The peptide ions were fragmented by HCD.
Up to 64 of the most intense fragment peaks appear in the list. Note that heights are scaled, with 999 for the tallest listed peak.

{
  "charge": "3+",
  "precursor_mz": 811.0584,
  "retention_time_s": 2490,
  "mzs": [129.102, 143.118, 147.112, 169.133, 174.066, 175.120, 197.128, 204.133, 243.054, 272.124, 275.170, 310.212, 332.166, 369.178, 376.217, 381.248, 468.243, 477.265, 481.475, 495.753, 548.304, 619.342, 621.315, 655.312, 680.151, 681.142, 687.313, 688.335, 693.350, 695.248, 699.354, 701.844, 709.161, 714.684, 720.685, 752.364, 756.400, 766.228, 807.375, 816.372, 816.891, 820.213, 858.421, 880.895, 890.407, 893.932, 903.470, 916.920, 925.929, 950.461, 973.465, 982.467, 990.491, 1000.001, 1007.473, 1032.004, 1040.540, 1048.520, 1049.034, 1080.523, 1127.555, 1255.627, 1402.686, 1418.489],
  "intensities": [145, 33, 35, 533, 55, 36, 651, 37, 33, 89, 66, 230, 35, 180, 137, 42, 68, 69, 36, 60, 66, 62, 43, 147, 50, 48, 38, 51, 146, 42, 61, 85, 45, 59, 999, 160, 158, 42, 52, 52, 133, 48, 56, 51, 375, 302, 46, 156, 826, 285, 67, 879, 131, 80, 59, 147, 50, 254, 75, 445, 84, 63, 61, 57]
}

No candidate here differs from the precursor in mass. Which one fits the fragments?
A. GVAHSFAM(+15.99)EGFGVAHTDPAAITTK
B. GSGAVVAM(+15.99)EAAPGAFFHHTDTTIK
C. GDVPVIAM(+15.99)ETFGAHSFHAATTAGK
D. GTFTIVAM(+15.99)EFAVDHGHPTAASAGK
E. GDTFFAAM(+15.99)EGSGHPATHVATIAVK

Option C, GDVPVIAM(+15.99)ETFGAHSFHAATTAGK.

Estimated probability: 0.99
Peak labels: y1-H2O at 129.102 | y1 at 147.112 | internal-VP-CO at 169.133 | internal-VP at 197.128 | y2 at 204.133 | b3 at 272.124 | y3 at 275.170 | internal-PVI at 310.212 | b4 at 369.178 | y4 at 376.217 | internal-PVIA at 381.248 | b5 at 468.243 | y5 at 477.265 | y10^2 at 495.753 | y6 at 548.304 | y7 at 619.342 | y14^2 at 701.844 | y21^3 at 720.685 | y15^2 at 752.364 | y8 at 756.400 | y16^2 at 816.891 | y17^2 at 890.407 | y18-CH4SO^2 at 893.932 | y9 at 903.470 | y18-H2O^2 at 916.920 | y18^2 at 925.929 | y10-NH3 at 973.465 | y19^2 at 982.467 | y10 at 990.491 | y20-CH4SO^2 at 1000.001 | y20^2 at 1032.004 | y21^2 at 1080.523 | y11 at 1127.555 | y13 at 1255.627 | y14 at 1402.686